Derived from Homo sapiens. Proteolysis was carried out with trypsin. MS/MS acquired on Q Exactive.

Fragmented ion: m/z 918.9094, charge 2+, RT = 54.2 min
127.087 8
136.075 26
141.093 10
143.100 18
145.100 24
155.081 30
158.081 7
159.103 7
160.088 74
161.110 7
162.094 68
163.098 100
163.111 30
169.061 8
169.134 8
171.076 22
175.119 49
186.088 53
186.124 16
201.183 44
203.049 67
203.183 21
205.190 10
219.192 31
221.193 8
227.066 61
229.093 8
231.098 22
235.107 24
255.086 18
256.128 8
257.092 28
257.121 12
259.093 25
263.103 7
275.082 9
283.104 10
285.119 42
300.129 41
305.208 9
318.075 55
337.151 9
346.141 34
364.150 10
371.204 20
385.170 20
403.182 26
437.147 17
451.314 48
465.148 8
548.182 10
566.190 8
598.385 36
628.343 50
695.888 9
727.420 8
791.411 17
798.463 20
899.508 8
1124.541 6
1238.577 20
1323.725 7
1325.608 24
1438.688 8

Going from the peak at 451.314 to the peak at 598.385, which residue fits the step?
Between the peaks lies a gap of 147.071, matching phenylalanine (F), for which the residue mass is 147.068.

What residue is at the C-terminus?
Lysine, K.

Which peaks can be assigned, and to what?
203.049 (b1) | 318.075 (b2) | 437.147 (a3) | 451.314 (y1) | 465.148 (b3) | 548.182 (b4-18) | 566.190 (b4) | 598.385 (y2) | 727.420 (y3) | 798.463 (y4) | 899.508 (y5)

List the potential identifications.
[+42.0106]-C[+57.0215]DFTEDQTAEFK[+304.2054]
How sure: 0.99

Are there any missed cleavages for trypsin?
No missed sites.